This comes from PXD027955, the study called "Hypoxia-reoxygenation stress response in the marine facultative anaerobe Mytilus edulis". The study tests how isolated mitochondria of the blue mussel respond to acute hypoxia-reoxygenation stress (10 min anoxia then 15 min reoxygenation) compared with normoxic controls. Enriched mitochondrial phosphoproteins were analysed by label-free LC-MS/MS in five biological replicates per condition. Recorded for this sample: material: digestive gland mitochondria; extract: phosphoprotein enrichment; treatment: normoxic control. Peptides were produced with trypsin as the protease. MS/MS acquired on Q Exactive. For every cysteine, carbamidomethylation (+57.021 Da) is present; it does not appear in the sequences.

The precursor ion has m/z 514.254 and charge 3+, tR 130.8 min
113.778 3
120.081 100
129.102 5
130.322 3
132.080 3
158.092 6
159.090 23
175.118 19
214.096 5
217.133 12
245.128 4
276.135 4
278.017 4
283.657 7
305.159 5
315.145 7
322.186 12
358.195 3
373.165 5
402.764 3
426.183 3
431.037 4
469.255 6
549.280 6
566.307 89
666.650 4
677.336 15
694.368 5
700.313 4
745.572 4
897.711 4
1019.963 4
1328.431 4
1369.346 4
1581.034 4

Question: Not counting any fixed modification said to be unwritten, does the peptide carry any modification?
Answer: None to report.

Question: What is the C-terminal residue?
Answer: It is arginine (R).

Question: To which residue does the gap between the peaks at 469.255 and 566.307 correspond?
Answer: The residue matching the gap of 97.052 is proline (P), residue mass 97.053.

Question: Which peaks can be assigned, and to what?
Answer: 175.118 y1+ +R | 322.186 y2+ +F | 469.255 y3+ +F | 566.307 y4+ +P | 283.657 y4++ | 694.368 y5+ +Q | 373.165 b2+ +WW | 700.313 b6+ | 158.092 y1-NH3+ | 305.159 y2-NH3+ | 549.280 y4-NH3+ | 677.336 y5-NH3+ | 217.133 int PF-CO | 245.128 int PF | 276.135 int FQ | 315.145 int WQ | 120.081 F immonium | 159.090 W immonium

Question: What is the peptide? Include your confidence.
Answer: {"WWQAGAFQPFFR": "99%"}

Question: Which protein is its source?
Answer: Glucosidase II subunit alpha (MEDL_10364, A0A8S3QER1), residues 634 to 645.

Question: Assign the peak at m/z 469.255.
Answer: The peak at m/z 469.255 is assigned to y3+, which represents the last 3 residues (FFR), charge 1+.